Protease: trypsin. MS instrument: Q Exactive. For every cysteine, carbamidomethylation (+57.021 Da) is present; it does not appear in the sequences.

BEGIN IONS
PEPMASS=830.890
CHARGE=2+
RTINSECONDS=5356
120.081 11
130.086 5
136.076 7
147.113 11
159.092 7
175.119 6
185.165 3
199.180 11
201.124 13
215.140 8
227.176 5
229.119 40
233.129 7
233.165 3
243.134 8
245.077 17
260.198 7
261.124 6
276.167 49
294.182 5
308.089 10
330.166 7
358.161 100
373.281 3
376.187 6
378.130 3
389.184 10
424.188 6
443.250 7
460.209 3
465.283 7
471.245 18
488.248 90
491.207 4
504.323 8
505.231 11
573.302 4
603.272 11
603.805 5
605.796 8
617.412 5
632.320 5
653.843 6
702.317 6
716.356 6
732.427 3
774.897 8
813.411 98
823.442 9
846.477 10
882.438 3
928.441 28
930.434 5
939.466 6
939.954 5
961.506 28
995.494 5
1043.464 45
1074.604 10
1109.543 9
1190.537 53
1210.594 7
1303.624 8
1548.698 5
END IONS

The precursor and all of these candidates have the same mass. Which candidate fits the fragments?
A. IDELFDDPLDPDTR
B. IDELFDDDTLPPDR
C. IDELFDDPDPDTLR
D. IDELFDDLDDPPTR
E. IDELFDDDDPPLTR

A fits best. The b and y ions that match come to 13 for A, 9 for B, 10 for C, 10 for D and 10 for E.

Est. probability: 99%
Fragment annotation: [(120.08, "imm F"), (175.12, "y1"), (201.12, "a2"), (215.14, "internal EL-CO"), (229.12, "b2"), (243.13, "internal EL"), (245.08, "internal DE"), (276.17, "y2"), (330.17, "a3"), (358.16, "b3"), (376.19, "internal LFD"), (378.13, "internal FDD"), (443.25, "a4"), (471.25, "b4"), (488.25, "y4"), (505.23, "internal DELF"), (603.27, "y5"), (716.36, "y6"), (813.41, "y7"), (928.44, "y8"), (1043.46, "y9"), (1190.54, "y10"), (1303.62, "y11")]